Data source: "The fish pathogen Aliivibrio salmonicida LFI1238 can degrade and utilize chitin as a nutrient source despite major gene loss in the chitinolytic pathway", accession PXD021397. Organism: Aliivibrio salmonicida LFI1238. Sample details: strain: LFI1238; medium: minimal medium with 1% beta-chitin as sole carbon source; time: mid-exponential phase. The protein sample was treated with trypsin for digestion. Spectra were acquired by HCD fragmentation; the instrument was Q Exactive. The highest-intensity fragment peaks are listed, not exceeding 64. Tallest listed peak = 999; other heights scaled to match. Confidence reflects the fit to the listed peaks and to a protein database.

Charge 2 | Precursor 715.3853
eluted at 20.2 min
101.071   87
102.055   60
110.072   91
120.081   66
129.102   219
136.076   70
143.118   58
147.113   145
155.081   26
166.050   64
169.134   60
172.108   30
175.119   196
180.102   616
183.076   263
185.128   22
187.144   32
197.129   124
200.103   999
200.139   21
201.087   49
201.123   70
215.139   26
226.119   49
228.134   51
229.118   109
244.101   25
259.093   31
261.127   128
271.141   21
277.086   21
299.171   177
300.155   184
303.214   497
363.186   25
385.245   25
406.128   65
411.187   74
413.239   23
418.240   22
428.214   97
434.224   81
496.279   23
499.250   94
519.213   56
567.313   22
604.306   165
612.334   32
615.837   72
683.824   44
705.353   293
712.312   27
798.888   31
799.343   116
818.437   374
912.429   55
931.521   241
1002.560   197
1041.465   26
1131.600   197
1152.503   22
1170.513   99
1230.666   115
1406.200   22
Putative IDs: {"AQVEAILTGEDKR": "99%"}
Error: -0.8 ppm
Intensity explained: 68%
Bonds covered: 10 of 12
Species: Aliivibrio salmonicida
Neutral mass: 1428.756 Da
Ions assigned: 101.071 = Imm-Q, 102.055 = Imm-E, 172.108 = a_2, 175.119 = y_1, 183.076 = b_2-NH3, 185.128 = int. AI, 187.144 = int. LT-CO, 197.129 = int. LT-H2O, 200.103 = b_2, 200.139 = int. QV-CO, 201.087 = int. EA, 201.123 = int. VE-CO, 215.139 = int. LT, 228.134 = int. QV, 229.118 = int. VE, 299.171 = b_3, 300.155 = int. VEA, 303.214 = y_2, 385.245 = int. ILTG, 411.187 = b_4-NH3, 413.239 = int. VEAI, 418.240 = y_3, 428.214 = b_4, 499.250 = b_5, 604.306 = y_5, 612.334 = b_6, 615.837 = y_11 2+, 705.353 = y_6, 818.437 = y_7, 931.521 = y_8, 1002.560 = y_9, 1131.600 = y_10, 1230.666 = y_11
Apparently also in the isolation window: LM(+15.99)EEISYDASEK, 2+, precursor 715.82. Ions: 147.113 = y_1, 261.127 = b_2, 363.186 = y_3, 434.224 = y_4, 519.213 = b_4, 712.312 = y_6, 799.343 = y_7, 912.429 = y_8, 1170.513 = y_10